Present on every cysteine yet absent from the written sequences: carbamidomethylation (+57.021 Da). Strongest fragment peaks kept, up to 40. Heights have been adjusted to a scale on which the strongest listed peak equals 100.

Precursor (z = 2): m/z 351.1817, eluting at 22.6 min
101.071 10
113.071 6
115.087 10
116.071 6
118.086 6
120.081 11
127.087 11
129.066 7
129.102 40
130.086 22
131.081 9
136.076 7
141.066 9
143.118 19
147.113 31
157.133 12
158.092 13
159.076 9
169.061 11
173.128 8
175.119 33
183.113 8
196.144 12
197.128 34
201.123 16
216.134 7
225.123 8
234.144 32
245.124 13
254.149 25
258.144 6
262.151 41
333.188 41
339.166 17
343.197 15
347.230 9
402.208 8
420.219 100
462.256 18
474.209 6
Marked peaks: [(175.119, "y1+"), (262.151, "y2+"), (333.188, "y3+"), (420.219, "y4+"), (169.061, "b2+"), (158.092, "y1-NH3+"), (245.124, "y2-NH3+"), (402.208, "y4-H2O+"), (141.066, "a2+"), (254.149, "a3+"), (131.081, "int. SA-CO"), (159.076, "int. SA"), (173.128, "int. IS-CO"), (183.113, "int. IS-H2O"), (201.123, "int. IS"), (258.144, "int. GIS"), (101.071, "imm Q")]
Sequence: [Gln->pyro-Glu]-QGISASR (0.99)
Chemical formula: C28H48N10O11
Theoretical neutral mass: 700.3504 Da
Precursor mass error: -2.2 ppm
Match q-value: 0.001
Protein match: Uncharacterized protein (D9Q98_002399, A0A9D4TWB6)
Residues: 80-86
Species: Chlorella vulgaris

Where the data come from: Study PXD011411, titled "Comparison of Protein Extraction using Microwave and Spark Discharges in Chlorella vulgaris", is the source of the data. The biological material was derived from Chlorella vulgaris. Sample details: material: whole cells; treatment: spark discharge; extract: pellet; time: directly processed. Proteins were proteolysed with trypsin. How were the spectra acquired? On Q Exactive, using HCD.